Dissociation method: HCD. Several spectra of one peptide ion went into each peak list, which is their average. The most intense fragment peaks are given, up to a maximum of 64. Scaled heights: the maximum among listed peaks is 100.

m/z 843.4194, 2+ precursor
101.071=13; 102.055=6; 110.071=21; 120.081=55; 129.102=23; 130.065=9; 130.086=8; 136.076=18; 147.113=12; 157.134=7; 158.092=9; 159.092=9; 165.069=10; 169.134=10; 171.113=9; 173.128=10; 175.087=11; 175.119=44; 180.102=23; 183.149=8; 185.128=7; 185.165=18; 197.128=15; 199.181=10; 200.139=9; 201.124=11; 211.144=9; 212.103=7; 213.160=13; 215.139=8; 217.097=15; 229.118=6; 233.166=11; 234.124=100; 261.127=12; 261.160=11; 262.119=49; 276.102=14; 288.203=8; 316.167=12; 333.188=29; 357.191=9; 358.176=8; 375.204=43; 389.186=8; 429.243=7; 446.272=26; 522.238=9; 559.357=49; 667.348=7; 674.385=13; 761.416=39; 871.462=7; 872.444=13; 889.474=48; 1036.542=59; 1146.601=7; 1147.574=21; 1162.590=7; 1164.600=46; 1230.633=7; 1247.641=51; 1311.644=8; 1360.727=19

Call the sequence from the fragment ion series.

The precursor m/z of 843.4194 at charge 2+ translates to a neutral mass of 1684.824 Da.

y ions: C-terminus first, starting mass water plus a proton (19.018):
y1 175.119: +156.101 = R
y3 333.188: +158.069 = a mass that would fit A + S, or G + T
y4 446.272: +113.084 = L/I
y5 559.357: +113.085 = L/I
y6 674.385: +115.028 = D
y7 761.416: +87.031 = S
y8 889.474: +128.058 = Q
y9 1036.542: +147.068 = F
y10 1164.600: +128.058 = Q
y11 1311.644: +147.044 = M(+15.99)
The whole peptide (MH+) lies 374.19 above the last y ion, matching a gap, not read here

We read the b series from the N-terminus, starting from a proton (1.007):
b2 262.119: +261.112 = a mass that would fit F + N
b3 375.204: +113.085 = L/I
b4 522.238: +147.034 = M(+15.99)

So far the sequence reads (261.112 Da)LM(ox)QFQSDLL(158.069 Da)R, with masses in place of the unread parts. L is written for L/I.

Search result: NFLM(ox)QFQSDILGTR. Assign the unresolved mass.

The gap of 261.112 is NF, calculated 261.111.
The gap of 158.069 is GT, calculated 158.069.
The whole peptide comes to 1684.824 Da, against 1684.824 measured.

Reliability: 99%
Marked peaks: 175.119 y1, 333.188 y3, 446.272 y4, 559.357 y5, 674.385 y6, 761.416 y7, 889.474 y8, 1036.542 y9, 1164.600 y10, 1311.644 y11, 262.119 b2, 375.204 b3, 522.238 b4, 158.092 y1-NH3, 429.243 y4-NH3, 871.462 y8-H2O, 872.444 y8-NH3, 1146.601 y10-H2O, 1147.574 y10-NH3, 1247.641 y11-CH4SO, 1360.727 y12-CH4SO, 357.191 b3-H2O, 358.176 b3-NH3, 234.124 a2, 171.113 internal LG, 201.124 internal DI-CO, 229.118 internal DI, 233.166 internal FL-CO, 261.127 internal LM(ox), 261.160 internal FL, 276.102 internal M(ox)Q, 389.186 internal LM(ox)Q, 101.071 Q immonium, 120.081 F immonium